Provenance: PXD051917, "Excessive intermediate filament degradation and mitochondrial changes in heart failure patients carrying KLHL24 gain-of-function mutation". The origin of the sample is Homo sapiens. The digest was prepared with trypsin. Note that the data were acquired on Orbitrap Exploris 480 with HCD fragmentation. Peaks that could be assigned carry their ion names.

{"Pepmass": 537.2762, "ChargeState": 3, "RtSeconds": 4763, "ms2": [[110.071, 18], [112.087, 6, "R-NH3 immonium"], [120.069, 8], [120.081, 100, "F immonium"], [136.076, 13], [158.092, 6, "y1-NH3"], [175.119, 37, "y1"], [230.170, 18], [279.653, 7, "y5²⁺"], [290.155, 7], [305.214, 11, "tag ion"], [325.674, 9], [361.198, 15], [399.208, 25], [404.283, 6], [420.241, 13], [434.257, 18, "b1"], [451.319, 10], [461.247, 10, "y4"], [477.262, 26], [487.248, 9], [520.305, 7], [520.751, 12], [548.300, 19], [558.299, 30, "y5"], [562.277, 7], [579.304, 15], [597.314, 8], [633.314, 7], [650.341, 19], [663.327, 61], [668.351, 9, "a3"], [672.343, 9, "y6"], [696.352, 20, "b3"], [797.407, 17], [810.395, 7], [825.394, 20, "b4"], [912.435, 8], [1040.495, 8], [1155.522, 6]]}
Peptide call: (+304.21)-EFDELNPSAQR, probability 0.99
Formula: C63[13C]7H109N17[15N]2O24
Mass error: -0.0 ppm
Matched intensity: 43%
From protein: Sarcoplasmic/endoplasmic reticulum calcium ATPase 2 (ATP2A2, P16615)
Protein's organism: Homo sapiens
Order taken from the database: F2-D3, S8-Q10